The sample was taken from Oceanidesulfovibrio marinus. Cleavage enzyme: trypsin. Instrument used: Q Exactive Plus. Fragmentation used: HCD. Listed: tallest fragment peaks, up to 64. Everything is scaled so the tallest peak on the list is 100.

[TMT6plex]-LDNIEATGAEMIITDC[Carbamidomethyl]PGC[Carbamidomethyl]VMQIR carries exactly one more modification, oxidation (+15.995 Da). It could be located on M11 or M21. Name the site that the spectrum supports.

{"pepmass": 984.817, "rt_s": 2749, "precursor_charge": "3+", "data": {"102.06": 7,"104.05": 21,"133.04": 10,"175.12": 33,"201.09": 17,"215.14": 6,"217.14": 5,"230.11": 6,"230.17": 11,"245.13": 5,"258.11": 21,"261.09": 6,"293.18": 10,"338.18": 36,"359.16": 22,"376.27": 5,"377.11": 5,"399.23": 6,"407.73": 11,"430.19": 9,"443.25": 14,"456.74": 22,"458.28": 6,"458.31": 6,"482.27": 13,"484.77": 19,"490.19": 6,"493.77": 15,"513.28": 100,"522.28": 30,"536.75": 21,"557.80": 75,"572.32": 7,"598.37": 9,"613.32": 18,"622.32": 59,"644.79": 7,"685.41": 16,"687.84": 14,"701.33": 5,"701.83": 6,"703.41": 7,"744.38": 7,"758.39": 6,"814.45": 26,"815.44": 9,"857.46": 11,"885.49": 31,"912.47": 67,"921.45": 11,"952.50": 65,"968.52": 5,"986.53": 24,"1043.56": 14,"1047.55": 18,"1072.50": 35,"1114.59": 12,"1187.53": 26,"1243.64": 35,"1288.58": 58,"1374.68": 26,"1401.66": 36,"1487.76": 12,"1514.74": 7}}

Compatible with b11 at 1374.68 and b12 at 1487.76: M21. Not compatible: M11. It is on M21, making the peptide [TMT6plex]-LDNIEATGAEMIITDC[Carbamidomethyl]PGC[Carbamidomethyl]VM[Oxidation]QIR.

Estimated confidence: 90%
Fragment ions:
immonium E 102.06
immonium M 104.05
immonium C(cam) 133.04
y1 175.12
int ATG 230.11
whole tag 230.17
int GAE 258.11
int EATG 359.16
int TDC[Carbamidomethyl] 377.11
y3-NH3 399.23
int IITD 443.25
b2 458.28
int ITDC[Carbamidomethyl] 490.19
b3 572.32
y5-CH4SO 598.37
b4 685.41
y6-CH4SO 758.39
b5 814.45
b6 885.49
y8-CH4SO 912.47
b7-H2O 968.52
b7 986.53
b8 1043.56
y9-CH4SO 1072.50
b9 1114.59
y10-CH4SO 1187.53
b10 1243.64
y11-CH4SO 1288.58
b11 1374.68
y12-CH4SO 1401.66
b12 1487.76
y13-CH4SO 1514.74